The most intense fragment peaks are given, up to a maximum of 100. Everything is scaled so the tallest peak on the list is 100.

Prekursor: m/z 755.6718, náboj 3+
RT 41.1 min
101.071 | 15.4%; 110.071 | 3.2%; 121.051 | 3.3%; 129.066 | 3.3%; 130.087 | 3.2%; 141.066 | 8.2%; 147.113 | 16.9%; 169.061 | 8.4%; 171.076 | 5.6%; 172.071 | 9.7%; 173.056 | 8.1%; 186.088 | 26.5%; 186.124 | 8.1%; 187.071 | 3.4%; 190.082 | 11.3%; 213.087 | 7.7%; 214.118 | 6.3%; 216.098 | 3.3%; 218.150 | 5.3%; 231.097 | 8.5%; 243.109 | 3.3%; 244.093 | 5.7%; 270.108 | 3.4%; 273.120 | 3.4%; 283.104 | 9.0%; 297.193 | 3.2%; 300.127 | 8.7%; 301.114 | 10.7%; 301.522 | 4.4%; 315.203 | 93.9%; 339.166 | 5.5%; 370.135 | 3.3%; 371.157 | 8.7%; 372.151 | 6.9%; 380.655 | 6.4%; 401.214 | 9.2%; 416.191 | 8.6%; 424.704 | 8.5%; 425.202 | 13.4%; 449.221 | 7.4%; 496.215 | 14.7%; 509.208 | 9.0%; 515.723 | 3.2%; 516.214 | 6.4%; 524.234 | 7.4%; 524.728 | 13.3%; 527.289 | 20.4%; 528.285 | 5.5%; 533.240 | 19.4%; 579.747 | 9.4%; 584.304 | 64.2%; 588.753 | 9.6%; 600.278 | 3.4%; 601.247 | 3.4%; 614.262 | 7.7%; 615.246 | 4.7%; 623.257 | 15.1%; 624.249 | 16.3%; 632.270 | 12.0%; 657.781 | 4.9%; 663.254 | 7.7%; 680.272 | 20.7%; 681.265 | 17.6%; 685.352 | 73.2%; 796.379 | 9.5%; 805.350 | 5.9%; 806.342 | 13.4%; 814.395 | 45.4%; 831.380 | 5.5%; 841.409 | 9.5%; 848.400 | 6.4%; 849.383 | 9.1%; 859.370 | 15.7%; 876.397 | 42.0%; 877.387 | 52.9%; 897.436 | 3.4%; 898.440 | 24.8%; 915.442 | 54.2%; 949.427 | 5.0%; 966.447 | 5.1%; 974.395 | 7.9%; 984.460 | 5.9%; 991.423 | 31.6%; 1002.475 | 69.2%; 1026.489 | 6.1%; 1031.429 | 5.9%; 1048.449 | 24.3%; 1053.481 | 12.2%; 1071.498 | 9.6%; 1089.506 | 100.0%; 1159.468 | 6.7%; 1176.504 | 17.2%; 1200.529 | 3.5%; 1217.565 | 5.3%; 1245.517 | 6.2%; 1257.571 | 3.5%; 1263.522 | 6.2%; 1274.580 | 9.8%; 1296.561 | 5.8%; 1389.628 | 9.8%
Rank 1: ANGEHNGPVN(deam)GQSSTETGPDPAK
Reliability: tentative, 45%
Could also be: ANGEHN(deam)GPVNGQSSTETGPDPAK (tentative, 45%)
The peaks do not settle the modification site.
Peak labels for the leading candidate:
1089.506	y11+
315.203	y3+
685.352	y7+
1002.475	y10+
584.304	y6+
915.442	y9+
814.395	y8+
876.397	b9+
991.423	b10+
186.088	b2+
1048.449	b11+
680.272	b7+
1176.504	b12+
147.113	y1+
859.370	b9-NH3+
101.071	Imm-Q
623.257	b6+
496.215	b10++
524.728	b11++
632.270	b13++
301.114	internal NGE
1274.580	y13+
172.071	internal NG
588.753	b12++
1071.498	y11-H2O+
796.379	y8-H2O+
579.747	b12-H2O++
509.208	b5+
283.104	internal NGE-H2O
371.157	internal TGPD
231.097	internal TE
169.061	b2-NH3+
173.056	internal N(deam)G
974.395	b10-NH3+
213.087	internal PD
663.254	b7-NH3+
449.221	y9-H2O++
372.151	b4+
1159.468	b12-NH3+
516.214	b11-NH3++
848.400	a9+
380.655	b8-NH3++
1245.517	b13-H2O+
984.460	y10-H2O+
1217.565	y12+
218.150	y2+
1200.529	y12-NH3+
1257.571	y13-NH3+
897.436	y9-H2O+
600.278	y12-H2O++
273.120	internal GQS
187.071	internal GE
270.108	internal GPD
243.109	b3+
216.098	internal QS
110.071	Imm-H
130.087	y1-NH3+
297.193	y3-H2O+
515.723	b11-H2O++

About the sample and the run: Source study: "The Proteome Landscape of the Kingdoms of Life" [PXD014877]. Recorded for this sample: organism: Gallus gallus; fraction: high-pH fraction 7. For digestion, trypsin was used. These are HCD spectra acquired on Q Exactive.